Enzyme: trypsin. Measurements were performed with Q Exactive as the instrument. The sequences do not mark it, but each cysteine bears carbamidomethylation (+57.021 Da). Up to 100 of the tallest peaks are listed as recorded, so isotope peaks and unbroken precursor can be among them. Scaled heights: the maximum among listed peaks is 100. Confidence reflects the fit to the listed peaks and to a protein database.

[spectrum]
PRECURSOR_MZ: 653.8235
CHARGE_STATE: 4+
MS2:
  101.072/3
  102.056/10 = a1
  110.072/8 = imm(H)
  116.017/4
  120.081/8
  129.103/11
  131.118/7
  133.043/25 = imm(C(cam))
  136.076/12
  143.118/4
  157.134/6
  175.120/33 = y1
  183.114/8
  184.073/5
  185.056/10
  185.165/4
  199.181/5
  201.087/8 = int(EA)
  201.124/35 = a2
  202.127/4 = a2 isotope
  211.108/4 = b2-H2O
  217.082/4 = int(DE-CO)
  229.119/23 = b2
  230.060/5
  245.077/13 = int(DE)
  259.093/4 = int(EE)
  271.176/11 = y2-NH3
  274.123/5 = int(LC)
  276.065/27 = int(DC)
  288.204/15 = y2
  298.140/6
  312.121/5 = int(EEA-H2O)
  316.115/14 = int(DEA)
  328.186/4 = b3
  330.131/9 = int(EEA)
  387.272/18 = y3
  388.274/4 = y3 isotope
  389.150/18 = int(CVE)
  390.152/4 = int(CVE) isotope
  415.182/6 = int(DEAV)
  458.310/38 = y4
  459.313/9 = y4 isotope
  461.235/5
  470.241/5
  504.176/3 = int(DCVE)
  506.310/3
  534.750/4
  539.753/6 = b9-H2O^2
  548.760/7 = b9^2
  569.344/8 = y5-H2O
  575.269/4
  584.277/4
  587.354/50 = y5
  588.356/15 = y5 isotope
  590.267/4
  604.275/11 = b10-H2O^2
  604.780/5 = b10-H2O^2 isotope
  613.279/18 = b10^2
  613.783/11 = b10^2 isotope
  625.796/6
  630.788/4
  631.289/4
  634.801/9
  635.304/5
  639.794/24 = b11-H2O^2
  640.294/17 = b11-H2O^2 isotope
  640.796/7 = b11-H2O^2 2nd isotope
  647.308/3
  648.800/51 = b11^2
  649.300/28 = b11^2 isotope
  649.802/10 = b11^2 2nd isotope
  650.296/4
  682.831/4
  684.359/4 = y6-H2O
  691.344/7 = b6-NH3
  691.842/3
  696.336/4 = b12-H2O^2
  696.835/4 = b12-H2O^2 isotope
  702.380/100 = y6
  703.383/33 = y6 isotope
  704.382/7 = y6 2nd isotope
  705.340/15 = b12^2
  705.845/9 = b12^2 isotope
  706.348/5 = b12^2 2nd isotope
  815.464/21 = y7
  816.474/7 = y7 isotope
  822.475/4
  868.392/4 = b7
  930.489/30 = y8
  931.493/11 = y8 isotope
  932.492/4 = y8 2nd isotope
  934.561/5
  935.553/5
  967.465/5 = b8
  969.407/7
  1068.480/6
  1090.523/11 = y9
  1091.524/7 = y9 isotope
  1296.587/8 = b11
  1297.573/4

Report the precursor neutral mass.
Computed: 2611.265 Da. Method: (m/z − 1.00728) × 4.

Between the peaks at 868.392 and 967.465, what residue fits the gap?
The separation is 99.073, consistent with valine (V) at residue mass 99.068.

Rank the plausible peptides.
  EVVKHDCVEEAILCDIDEAVIR | 99%